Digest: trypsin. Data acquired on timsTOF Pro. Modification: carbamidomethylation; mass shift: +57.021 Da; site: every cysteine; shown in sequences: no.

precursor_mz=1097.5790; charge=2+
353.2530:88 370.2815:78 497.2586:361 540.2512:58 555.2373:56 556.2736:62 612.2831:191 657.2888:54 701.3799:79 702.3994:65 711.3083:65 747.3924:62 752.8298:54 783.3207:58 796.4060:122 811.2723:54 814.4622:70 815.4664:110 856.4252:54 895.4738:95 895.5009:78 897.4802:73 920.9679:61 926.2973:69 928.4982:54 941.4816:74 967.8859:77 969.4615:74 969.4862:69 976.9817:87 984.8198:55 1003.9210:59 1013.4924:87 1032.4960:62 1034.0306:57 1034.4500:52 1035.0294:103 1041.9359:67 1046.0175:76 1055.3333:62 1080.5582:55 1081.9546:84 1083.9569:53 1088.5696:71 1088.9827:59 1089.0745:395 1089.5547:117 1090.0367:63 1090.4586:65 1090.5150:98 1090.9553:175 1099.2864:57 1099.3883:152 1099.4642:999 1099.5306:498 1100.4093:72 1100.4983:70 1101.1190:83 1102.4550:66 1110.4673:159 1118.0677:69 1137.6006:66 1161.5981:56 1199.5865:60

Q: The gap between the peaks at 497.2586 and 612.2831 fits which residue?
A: Gap 115.0245: aspartate (D), residue mass 115.0269.

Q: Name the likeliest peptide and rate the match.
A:
1) KKLESDINELEVALDHANR, high

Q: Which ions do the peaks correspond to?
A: 353.2530 = b3-NH3 | 370.2815 = b3 | 497.2586 = y4 | 612.2831 = y5 | 701.3799 = b6 | 747.3924 = y13++ | 796.4060 = y7 | 814.4622 = b7 | 895.4738 = y8 | 928.4982 = b8 | 969.4862 = y17++ | 1088.5696 = prec-H2O++ | 1089.0745 = prec-NH3++ | 1137.6006 = y10

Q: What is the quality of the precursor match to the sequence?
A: The calculated value is m/z 1097.5768, and the resulting error is +2.0 ppm.